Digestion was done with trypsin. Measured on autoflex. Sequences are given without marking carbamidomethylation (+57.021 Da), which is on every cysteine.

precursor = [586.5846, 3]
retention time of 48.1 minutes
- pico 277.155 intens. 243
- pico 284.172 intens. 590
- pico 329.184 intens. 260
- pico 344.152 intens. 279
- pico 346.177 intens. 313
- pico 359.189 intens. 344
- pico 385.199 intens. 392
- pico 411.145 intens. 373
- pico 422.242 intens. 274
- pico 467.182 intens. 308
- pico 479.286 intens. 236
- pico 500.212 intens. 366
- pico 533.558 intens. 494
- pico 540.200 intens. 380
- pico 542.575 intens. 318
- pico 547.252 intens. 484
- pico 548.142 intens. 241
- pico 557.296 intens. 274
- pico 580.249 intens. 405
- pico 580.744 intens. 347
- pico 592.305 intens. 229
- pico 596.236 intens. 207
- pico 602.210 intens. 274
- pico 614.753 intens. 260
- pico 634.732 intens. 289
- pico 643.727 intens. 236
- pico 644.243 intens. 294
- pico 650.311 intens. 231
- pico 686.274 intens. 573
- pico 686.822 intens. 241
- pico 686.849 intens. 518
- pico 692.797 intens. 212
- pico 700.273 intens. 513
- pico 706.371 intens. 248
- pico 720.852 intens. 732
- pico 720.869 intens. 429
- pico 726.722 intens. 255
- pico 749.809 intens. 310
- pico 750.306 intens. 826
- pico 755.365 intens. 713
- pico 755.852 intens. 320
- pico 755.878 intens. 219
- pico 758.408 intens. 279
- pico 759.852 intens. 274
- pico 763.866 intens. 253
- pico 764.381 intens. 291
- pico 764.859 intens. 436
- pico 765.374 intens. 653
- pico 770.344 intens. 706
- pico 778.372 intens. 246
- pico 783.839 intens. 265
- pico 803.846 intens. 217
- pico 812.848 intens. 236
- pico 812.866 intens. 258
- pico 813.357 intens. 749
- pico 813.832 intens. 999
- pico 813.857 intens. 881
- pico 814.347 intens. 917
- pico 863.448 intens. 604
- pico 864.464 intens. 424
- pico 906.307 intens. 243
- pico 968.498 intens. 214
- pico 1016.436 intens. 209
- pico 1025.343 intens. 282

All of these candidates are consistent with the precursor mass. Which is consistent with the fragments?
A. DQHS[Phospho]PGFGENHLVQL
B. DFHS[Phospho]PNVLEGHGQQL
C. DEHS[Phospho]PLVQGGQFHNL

Which one? A, DQHS[Phospho]PGFGENHLVQL.

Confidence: probable
Ion assignments:
y10 2+	557.296
b4	548.142
b8	906.307
b11 2+ +ENH	643.727
b12 2+ +L	700.273
b13 2+ +V	749.809
b14 2+ +Q	813.832
y6-NH3	706.371
y14-H2O 2+	812.866
y14-NH3 2+	813.357
b11-H2O 2+	634.732
b14-H3PO4 2+	764.859
y14-NH3 2+ 13C	813.857